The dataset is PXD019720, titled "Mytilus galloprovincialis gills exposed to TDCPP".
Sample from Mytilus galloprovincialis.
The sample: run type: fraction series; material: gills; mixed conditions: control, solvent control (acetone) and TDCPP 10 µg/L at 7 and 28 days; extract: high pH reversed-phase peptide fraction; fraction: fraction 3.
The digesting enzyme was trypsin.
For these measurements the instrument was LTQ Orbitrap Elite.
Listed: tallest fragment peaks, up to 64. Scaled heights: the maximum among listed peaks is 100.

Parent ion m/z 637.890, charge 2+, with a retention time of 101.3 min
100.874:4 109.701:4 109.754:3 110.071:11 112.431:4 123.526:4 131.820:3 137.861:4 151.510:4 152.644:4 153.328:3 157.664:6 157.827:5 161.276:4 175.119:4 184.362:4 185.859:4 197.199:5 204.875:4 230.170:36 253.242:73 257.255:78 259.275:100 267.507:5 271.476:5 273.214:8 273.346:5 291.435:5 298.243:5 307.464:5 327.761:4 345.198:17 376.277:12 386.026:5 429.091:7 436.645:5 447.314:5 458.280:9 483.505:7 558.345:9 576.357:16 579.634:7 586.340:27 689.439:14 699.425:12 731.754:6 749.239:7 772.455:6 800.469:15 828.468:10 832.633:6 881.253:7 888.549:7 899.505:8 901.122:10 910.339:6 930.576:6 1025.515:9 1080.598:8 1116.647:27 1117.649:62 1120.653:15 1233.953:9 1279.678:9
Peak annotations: 376.277 is y1; 447.314 is y2; 576.357 is y3; 689.439 is y4; 930.576 is y6; 345.198 is b1; 458.280 is b2; 586.340 is b3; 699.425 is b4; 828.468 is b5; 899.505 is b6; 800.469 is y5-NH3; 558.345 is a3; 230.170 is whole tag
Putative IDs:
#1 [TMT6plex]-DLQLEAK[TMT6plex] 95%
Modified residues: a TMT 6/10/11-plex tag on the N-terminus and a TMT 6/10/11-plex tag on K7 | Monoisotopic mass: 1273.7647 Da | Explained intensity: 25% | Bond coverage: 6 of 6 | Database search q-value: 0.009 | Neutral mass: 1273.765 Da | Order taken from the database: none